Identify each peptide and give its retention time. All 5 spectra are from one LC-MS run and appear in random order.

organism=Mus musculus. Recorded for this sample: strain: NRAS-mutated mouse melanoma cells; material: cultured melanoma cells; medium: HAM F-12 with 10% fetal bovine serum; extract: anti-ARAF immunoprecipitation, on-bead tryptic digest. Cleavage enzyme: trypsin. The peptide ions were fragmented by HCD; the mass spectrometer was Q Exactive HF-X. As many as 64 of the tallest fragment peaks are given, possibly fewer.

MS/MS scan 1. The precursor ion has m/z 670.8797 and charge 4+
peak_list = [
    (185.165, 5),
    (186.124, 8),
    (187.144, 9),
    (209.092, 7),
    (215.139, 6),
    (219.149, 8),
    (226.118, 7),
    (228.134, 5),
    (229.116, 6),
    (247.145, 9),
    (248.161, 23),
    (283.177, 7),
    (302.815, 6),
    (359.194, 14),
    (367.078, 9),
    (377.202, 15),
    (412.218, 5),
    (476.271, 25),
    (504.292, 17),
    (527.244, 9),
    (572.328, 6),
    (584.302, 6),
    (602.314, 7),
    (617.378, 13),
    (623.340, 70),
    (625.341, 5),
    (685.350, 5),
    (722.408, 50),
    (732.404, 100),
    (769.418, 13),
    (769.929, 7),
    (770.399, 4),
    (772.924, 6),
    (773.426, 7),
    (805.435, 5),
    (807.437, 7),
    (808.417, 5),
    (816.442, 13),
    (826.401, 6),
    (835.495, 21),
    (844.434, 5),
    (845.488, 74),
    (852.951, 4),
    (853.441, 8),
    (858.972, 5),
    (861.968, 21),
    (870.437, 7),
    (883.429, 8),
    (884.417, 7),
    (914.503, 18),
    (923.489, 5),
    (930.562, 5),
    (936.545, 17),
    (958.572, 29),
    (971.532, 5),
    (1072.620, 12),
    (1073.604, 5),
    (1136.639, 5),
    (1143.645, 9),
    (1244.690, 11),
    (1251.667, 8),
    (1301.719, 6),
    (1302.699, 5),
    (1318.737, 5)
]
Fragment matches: 248.161 y(2) +TK | 377.202 y(3) +E | 476.271 y(4) +V | 623.340 y(5) +F | 722.408 y(6) +V | 835.495 y(7) +L | 936.545 y(8) +T | 769.418 y(14)(2+) | 861.968 y(16)(2+) +NA | 504.292 b(4) | 617.378 b(5) +L | 732.404 b(6) +D | 845.488 b(7) +L | 958.572 b(8) +L | 1072.620 b(9) +N | 1143.645 b(10) +A | 572.328 b(10)(2+) | 1244.690 b(11) +T | 1301.719 b(12) +G | 772.924 b(14)(2+) +KD | 816.442 b(15)(2+) +S | 359.194 y(3)-H2O | 852.951 y(16)-H2O(2+) | 807.437 b(15)-H2O(2+) | 914.503 b(17)-H2O(2+) | 971.532 b(18)-NH3(2+) | 186.124 internal GK | 187.144 internal LT-CO | 215.139 internal LT | 219.149 internal VF-CO | 228.134 internal LN | 229.116 internal LD | 247.145 internal VF | 773.426 b(14)(2+) isotope
Suggested sequence: RSFLLDLLNATGKDSLTLVFVETK, probability 99%
Eluted at 101.6 min

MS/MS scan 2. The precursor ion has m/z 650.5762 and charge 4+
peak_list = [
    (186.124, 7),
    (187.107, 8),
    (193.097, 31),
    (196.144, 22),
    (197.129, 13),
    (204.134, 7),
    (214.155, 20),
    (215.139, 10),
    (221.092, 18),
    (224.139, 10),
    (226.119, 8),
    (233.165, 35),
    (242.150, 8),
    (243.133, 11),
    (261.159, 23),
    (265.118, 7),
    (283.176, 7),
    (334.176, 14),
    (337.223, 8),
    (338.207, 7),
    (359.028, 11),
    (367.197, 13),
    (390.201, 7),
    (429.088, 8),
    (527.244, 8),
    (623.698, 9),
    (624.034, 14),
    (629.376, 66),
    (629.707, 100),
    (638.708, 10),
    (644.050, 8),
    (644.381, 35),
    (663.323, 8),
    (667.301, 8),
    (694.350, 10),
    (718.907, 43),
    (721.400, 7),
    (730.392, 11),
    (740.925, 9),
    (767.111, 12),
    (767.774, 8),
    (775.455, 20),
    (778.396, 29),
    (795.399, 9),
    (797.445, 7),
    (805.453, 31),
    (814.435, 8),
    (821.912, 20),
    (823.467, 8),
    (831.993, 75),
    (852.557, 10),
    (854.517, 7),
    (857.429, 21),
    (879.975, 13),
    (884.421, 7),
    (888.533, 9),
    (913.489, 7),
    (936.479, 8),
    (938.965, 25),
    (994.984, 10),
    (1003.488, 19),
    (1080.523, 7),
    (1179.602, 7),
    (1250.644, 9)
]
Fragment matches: 367.197 y(3) +GYK | 667.301 y(6) +NAD | 795.399 y(7) +K | 1080.523 y(10) +DAV | 1179.602 y(11) +V | 1250.644 y(12) +A | 694.350 y(13)(2+) +H | 778.396 y(15)(2+) +PA | 821.912 y(16)(2+) +S | 857.429 y(17)(2+) +A | 938.965 y(18)(2+) +Y | 1003.488 y(19)(2+) +E | 221.092 b(2) +GY | 334.176 b(3) +I | 193.097 a(2) | 390.201 internal FLE
Suggested sequence: GYIFLEYASPAHAVDAVKNADGYK, probability 98%
Eluted at 71.7 min

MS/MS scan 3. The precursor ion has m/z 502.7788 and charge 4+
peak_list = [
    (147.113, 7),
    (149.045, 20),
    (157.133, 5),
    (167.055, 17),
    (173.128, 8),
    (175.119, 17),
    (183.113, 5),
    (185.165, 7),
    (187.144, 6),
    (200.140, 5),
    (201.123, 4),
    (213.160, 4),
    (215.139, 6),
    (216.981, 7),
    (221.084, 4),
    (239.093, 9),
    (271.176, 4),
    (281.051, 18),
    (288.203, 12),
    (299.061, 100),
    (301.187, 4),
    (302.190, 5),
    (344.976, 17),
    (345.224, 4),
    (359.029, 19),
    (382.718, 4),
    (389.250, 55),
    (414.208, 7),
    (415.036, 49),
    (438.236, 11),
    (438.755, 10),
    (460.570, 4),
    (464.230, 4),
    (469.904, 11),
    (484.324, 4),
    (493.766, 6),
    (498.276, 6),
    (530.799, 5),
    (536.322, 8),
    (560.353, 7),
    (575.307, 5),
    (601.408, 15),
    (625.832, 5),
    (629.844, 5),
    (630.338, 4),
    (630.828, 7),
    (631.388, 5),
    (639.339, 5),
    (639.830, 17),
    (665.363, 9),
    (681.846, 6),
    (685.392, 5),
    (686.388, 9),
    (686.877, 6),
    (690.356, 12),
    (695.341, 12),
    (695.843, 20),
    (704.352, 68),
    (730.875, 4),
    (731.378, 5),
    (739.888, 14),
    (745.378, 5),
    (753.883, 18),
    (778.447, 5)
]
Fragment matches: 175.119 y(1) +R | 288.203 y(2) +L | 389.250 y(3) +T | 601.408 y(5) +VL | 685.392 y(11)(2+) | 414.208 b(3) +QRE | 575.307 b(9)(2+) | 639.830 b(10)(2+) +E | 704.352 b(11)(2+) +E | 469.904 b(11)(3+) | 753.883 b(12)(2+) +V | 271.176 y(2)-NH3 | 484.324 y(4)-H2O | 630.828 b(10)-H2O(2+) | 695.341 b(11)-H2O(2+) | 695.843 b(11)-NH3(2+) | 745.378 b(12)-NH3(2+) | 498.276 prec-H2O(4+)
Suggested sequence: QREPQKRPEEEVLTLR, probability 99%
Eluted at 31.4 min

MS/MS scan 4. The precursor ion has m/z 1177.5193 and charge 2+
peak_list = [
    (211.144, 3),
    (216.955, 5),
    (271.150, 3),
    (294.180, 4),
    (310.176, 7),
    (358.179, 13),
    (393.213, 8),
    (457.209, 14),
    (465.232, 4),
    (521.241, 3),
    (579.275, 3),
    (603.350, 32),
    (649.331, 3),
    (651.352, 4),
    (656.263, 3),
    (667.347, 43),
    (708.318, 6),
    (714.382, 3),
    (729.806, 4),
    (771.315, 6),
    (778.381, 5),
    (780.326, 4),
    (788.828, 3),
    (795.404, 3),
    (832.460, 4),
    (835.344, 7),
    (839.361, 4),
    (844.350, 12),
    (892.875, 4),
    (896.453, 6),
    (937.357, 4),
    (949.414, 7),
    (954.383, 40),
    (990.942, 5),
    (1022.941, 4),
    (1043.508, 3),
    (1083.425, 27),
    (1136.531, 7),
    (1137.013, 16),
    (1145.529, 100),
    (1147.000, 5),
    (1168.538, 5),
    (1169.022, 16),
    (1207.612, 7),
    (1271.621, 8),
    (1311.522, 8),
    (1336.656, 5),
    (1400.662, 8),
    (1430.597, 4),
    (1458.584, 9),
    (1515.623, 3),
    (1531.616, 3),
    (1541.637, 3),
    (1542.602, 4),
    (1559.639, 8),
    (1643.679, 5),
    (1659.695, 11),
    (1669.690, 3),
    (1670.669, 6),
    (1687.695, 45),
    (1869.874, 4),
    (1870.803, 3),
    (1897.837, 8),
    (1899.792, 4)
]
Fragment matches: 310.176 y(2) +YK | 457.209 y(3) +M[+15.9949] | 667.347 y(5) +PL | 795.404 y(6) +Q | 896.453 y(7) +T | 1043.508 y(8) +F | 1271.621 y(10) +PM | 1400.662 y(11) +E | 271.150 b(2) +RN | 465.232 b(4) +GH | 579.275 b(5) +N | 708.318 b(6) +E | 839.361 b(7) +M | 954.383 b(8) +D | 1083.425 b(9) +E | 1311.522 b(11) +PM | 656.263 b(11)(2+) | 1458.584 b(12) +F | 729.806 b(12)(2+) | 1559.639 b(13) +T | 780.326 b(13)(2+) | 1687.695 b(14) +Q | 844.350 b(14)(2+) | 892.875 b(15)(2+) +P | 1897.837 b(16) +L | 949.414 b(16)(2+) | 1022.941 b(17)(2+) +M[+15.9949] | 393.213 y(3)-CH4SO | 603.350 y(5)-CH4SO | 778.381 y(6)-NH3 | 832.460 y(7)-CH4SO | 1207.612 y(10)-CH4SO | 1336.656 y(11)-CH4SO | 937.357 b(8)-NH3 | 1541.637 b(13)-H2O | 1542.602 b(13)-NH3 | 771.315 b(13)-H2O(2+) | 1669.690 b(14)-H2O | 1670.669 b(14)-NH3 | 835.344 b(14)-H2O(2+) | 1430.597 a(12) | 1659.695 a(14) | 1169.022 prec-NH3(2+) | 211.144 internal PL | 358.179 internal PLM[+15.9949] | 521.241 internal PLM[+15.9949]Y
Suggested sequence: RNGHNEMDEPMFTQPLM[+15.9949]YK, probability 99%
Eluted at 51.6 min

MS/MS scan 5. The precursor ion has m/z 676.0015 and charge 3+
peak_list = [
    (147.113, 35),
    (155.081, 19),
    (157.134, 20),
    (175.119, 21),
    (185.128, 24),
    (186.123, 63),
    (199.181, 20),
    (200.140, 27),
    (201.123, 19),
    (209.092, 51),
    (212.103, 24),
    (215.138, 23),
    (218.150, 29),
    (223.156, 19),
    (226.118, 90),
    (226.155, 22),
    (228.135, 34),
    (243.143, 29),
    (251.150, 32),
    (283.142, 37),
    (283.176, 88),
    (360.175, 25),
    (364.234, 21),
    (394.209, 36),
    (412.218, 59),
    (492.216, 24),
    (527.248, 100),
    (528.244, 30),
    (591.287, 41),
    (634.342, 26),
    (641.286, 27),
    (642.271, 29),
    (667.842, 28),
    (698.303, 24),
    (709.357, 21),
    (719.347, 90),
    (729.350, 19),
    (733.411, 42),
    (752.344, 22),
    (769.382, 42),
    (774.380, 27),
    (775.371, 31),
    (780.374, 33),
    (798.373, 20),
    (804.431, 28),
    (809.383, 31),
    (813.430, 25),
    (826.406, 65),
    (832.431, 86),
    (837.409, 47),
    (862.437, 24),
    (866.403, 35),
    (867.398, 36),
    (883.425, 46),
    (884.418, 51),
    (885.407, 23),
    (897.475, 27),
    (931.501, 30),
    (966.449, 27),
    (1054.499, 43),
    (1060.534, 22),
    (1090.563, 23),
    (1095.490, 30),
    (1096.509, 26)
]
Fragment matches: 147.113 y(1) +K | 218.150 y(2) +A | 709.357 y(6) | 780.374 y(7) +A | 837.409 y(8) +G | 966.449 y(9) +E | 1095.490 y(10) +E | 492.216 b(4) | 591.287 b(5) +V | 719.347 b(6) +Q | 360.175 b(6)(2+) | 832.431 b(7) +L | 931.501 b(8) +V | 1060.534 b(9) +E | 200.140 y(2)-H2O | 201.123 y(2)-NH3 | 804.431 a(7)
Suggested sequence: RDYGVQLVEEGADTFQAK, probability 99%
Eluted at 63.3 min